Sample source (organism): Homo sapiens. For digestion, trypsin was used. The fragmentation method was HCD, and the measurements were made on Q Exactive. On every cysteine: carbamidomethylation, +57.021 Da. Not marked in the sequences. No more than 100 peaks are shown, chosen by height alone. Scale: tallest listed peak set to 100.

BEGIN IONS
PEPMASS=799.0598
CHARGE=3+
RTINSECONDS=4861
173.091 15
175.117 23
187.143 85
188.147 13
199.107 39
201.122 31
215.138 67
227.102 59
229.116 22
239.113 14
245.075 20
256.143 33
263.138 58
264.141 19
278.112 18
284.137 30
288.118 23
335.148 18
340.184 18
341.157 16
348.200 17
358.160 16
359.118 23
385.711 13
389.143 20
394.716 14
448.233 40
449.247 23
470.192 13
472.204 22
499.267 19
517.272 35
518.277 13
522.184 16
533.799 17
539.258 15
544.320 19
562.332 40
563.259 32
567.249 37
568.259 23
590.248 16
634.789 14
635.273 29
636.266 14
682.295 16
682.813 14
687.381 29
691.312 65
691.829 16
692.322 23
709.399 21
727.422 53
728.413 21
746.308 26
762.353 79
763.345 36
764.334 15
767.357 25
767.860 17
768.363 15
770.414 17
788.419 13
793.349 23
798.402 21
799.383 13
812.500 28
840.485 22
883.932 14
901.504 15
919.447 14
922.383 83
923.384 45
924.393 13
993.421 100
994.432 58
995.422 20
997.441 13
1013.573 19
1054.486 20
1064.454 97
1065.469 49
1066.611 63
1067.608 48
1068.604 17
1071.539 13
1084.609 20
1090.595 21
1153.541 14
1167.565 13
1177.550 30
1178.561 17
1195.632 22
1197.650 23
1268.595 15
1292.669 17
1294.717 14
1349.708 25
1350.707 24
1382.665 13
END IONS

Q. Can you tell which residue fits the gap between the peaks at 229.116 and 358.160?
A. The interval measures 129.044 and matches glutamate (E), residue mass 129.043.

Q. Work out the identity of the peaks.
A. 1066.611 is y9 | 727.422 is y6 | 1067.608 is y9 iso1 | 517.272 is y4 | 201.122 is a2 | 635.273 is b5 | 746.308 is b6-NH3 | 1349.708 is y12 | 1350.707 is y12 iso1 | 1195.632 is y10 | 229.116 is b2 | 840.485 is y7 | 472.204 is b4 | 709.399 is y6-H2O | 499.267 is y4-H2O | 533.799 is y9++ | 1292.669 is y11 | 1068.604 is y9 iso2 | 358.160 is b3 | 518.277 is y4 iso1

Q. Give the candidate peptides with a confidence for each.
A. LDENYQPWGPEPELPLHTLF
Reliability: very high, 99%

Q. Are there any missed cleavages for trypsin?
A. No, none.

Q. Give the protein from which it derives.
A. Lactoperoxidase (LPO, P22079), residues 478 to 497.

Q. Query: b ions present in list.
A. b2, b3, b4 and b5.